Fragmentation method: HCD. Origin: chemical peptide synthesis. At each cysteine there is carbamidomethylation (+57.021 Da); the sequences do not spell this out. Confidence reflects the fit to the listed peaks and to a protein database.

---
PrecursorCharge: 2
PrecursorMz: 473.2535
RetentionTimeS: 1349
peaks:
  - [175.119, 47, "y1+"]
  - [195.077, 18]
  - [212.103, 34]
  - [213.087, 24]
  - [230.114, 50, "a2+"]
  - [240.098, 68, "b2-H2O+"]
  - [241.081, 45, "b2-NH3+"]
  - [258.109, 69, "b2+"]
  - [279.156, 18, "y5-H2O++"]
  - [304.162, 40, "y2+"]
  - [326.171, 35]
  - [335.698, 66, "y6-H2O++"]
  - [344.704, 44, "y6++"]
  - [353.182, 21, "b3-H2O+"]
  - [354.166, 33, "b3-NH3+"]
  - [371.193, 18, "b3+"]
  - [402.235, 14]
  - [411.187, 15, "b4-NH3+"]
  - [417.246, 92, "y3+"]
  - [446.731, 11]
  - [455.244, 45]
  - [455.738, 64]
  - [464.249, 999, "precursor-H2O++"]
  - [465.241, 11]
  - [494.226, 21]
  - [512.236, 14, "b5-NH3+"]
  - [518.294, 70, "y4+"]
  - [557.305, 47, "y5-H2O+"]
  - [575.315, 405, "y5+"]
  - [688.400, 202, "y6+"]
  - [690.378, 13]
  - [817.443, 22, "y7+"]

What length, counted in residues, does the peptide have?
8 residues long.

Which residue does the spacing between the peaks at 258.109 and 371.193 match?
Observed 113.084, residue mass 113.084, matched to leucine or isoleucine (L/I).

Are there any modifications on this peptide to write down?
No, none to report.

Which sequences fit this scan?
{"QEIGTLER": "99%"}

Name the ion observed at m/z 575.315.
m/z 575.315: y5+, the last 5 residues (GTLER), charge 1+.

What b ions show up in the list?
b2 and b3.

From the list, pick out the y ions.
y1, y2, y3, y4, y5, y6 and y7.